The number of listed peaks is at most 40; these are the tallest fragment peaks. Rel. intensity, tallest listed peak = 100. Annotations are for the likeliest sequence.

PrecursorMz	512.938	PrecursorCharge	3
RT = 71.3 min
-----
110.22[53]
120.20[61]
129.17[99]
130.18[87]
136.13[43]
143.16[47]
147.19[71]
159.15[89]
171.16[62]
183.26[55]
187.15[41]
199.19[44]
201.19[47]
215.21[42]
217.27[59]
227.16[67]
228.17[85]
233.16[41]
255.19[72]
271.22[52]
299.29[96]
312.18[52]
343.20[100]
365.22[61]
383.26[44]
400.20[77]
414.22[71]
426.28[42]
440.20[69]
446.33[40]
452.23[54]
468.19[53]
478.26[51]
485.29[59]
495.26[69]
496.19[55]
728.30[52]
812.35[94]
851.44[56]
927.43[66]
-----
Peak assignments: [(147.19, "y1+"), (446.33, "y3+"), (812.35, "y6+"), (255.19, "b2+"), (312.18, "b3+"), (440.20, "b4+"), (129.17, "y1-H2O+"), (227.16, "a2+"), (110.22, "imm H"), (159.15, "imm W")]
Peptide call: [+26.0157]-IDGQWVTHQWLK (90%)
Modified residues: an acetaldehyde adduct on the N-terminus; Bond coverage: 6 of 11; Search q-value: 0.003; Neutral mass: 1535.792 Da

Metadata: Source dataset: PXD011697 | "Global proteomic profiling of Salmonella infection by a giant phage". The sample comes from Salmonella phage SPN3US. Conditions of this sample: material: cells; medium: M9CA medium with glucose. The protease here was trypsin. Source instrument: Orbitrap Fusion Lumos. The fragment scans are low resolution (about ±0.5 m/z).